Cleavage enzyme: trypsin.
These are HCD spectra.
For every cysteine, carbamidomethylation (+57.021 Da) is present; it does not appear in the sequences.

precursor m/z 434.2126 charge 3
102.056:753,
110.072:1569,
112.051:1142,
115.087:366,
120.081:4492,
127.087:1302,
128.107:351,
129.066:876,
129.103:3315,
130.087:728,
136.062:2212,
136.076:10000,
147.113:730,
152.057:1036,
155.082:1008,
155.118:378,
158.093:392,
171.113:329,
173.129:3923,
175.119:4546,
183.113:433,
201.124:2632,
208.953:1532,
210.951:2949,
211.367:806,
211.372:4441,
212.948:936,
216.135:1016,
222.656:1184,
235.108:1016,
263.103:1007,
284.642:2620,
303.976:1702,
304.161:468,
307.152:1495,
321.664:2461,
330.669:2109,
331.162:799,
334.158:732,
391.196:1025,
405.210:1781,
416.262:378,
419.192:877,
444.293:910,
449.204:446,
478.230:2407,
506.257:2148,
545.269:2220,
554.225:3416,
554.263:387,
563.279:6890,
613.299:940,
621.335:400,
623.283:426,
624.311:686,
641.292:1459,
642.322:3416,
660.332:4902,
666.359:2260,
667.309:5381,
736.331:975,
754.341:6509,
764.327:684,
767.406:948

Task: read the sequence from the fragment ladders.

Converting the precursor at m/z 434.2126 (3+) to neutral mass gives 1299.616 Da.

y series, C-terminal residue first, counted from water plus a proton (19.018):
y1 175.119: +156.101 = R
y2 304.161: +129.042 = E
y3 405.210: +101.049 = T
y4 506.257: +101.047 = T
y5 563.279: +57.022 = G
y6 660.332: +97.053 = P
Subtracting the last y ion from MH+: 640.29 = a gap (residues unknown)

b ions read from the N-terminal end; the starting point is a proton (1.007):
b2 216.135: +215.128 = a gap consistent with K + S
b3 331.162: +115.027 = D
b4 478.230: +147.068 = F
b5 641.292: +163.062 = Y

Result: (215.128 Da)DFYPGTTER, incomplete where a mass is shown.

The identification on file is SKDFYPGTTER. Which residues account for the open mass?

The gap of 215.128 is SK, calculated 215.127.
The peptide's calculated mass is 1299.610 Da.

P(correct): 99%
Peaks accounted for: 175.119 = y1, 304.161 = y2, 405.210 = y3, 506.257 = y4, 563.279 = y5, 660.332 = y6, 330.669 = y6++, 216.135 = b2, 331.162 = b3, 478.230 = b4, 641.292 = b5, 158.093 = y1-NH3, 545.269 = y5-H2O, 642.322 = y6-H2O, 321.664 = y6-H2O++, 623.283 = b5-H2O, 613.299 = a5, 127.087 = PG-CO internal, 155.082 = PG internal, 235.108 = DF-CO internal, 263.103 = DF internal, 391.196 = KDF internal, 419.192 = YPGT internal, 554.263 = KDFY internal, 102.056 = imm. E, 120.081 = imm. F, 136.076 = imm. Y